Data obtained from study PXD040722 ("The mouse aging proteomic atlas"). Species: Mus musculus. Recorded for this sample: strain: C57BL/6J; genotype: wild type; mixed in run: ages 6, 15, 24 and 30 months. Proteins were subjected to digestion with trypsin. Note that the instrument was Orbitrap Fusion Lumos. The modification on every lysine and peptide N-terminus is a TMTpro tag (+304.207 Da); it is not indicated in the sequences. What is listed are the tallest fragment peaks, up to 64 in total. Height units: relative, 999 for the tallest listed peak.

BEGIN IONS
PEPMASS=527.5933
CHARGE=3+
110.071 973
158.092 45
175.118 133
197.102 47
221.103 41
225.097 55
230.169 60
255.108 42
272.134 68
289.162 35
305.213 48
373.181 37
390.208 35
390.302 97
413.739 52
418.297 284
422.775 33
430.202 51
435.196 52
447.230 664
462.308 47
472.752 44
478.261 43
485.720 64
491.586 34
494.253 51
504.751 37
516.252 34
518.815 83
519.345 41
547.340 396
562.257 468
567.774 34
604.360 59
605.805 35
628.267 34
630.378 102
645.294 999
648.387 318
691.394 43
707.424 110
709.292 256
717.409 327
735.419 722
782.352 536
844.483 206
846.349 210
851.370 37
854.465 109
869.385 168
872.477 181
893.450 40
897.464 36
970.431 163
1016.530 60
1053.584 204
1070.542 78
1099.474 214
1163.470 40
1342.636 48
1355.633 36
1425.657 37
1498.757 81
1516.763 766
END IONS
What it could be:
1. IETSHM[Oxidation]DGTNR, 99%
PTMs: oxidation on M6; Precursor error: -0.3 ppm; Explained intensity: 79%; Cleavages seen: 10 of 10; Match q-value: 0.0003; Protein match: Nidogen-1 (Nid1, P10493); Position in protein: 1088-1098; Protein's organism: Mus musculus; Precursor neutral mass: 1579.758 Da; Order taken from the database: none
Annotation:
m/z 175.118: y1
m/z 289.162: y2
m/z 390.208: y3
m/z 447.230: y4
m/z 562.257: y5
m/z 709.292: y6
m/z 846.349: y7
m/z 1163.470: y10
m/z 418.297: b1
m/z 547.340: b2
m/z 648.387: b3
m/z 735.419: b4
m/z 872.477: b5
m/z 567.774: b7++
m/z 158.092: y1-NH3
m/z 272.134: y2-NH3
m/z 373.181: y3-NH3
m/z 430.202: y4-NH3
m/z 645.294: y6-CH4SO
m/z 782.352: y7-CH4SO
m/z 869.385: y8-CH4SO
m/z 970.431: y9-CH4SO
m/z 1099.474: y10-CH4SO
m/z 630.378: b3-H2O
m/z 717.409: b4-H2O
m/z 854.465: b5-H2O
m/z 1070.542: b7-CH4SO
m/z 390.302: a1
m/z 519.345: a2
m/z 707.424: a4
m/z 844.483: a5
m/z 197.102: internal SH-CO
m/z 225.097: internal SH
m/z 110.071: H immonium
m/z 305.213: whole tag